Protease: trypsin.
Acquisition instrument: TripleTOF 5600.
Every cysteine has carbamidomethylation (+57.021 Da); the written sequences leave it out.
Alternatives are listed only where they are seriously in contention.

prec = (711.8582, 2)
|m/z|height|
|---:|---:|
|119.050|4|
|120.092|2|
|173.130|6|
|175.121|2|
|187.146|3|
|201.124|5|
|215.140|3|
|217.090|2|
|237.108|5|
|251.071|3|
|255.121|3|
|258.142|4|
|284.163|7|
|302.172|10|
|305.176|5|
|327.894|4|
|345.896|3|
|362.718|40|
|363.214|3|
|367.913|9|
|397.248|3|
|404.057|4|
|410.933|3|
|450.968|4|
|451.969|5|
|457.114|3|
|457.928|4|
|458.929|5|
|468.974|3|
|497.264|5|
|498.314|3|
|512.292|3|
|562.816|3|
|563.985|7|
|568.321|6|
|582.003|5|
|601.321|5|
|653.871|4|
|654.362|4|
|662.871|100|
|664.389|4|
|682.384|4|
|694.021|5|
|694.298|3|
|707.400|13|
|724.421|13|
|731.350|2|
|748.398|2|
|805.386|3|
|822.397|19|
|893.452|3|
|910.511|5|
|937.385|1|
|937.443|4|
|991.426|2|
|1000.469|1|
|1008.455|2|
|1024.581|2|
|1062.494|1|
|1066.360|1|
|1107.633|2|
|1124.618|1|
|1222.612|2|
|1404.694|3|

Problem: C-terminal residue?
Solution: Arginine, written R.

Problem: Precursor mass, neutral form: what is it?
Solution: The neutral mass is 1421.702 Da, from (m/z − 1.00728) × 2.

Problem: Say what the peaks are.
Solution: 175.121 is y1 +R, 822.397 is y6, 937.443 is y7 +D, 1008.455 is y8 +A, 1222.612 is y10 +TL, 201.124 is b2 +SL, 302.172 is b3 +T, 601.321 is b6 +LAD, 724.421 is y6-H3PO4, 805.386 is y6-NH3, 362.718 is y6-H3PO4^2, 991.426 is y8-NH3, 512.292 is y9-H3PO4^2, 1124.618 is y10-H3PO4, 562.816 is y10-H3PO4^2, 284.163 is b3-H2O, 397.248 is b4-H2O, 173.130 is a2, 662.871 is precursor-H3PO4^2, 187.146 is int(LT-CO), 215.140 is int(LT)

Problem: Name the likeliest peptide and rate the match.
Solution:
* SLTLADPLNRS[Phospho]R, probability 0.99

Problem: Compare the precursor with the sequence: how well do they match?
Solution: Compared with the calculated m/z (711.8587), the error amounts to -0.7 ppm.

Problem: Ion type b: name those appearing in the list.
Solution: b2, b3 and b6.

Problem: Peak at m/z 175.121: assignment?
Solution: m/z 175.121 is labelled y1, which refers to the last residue (R), charge 1+.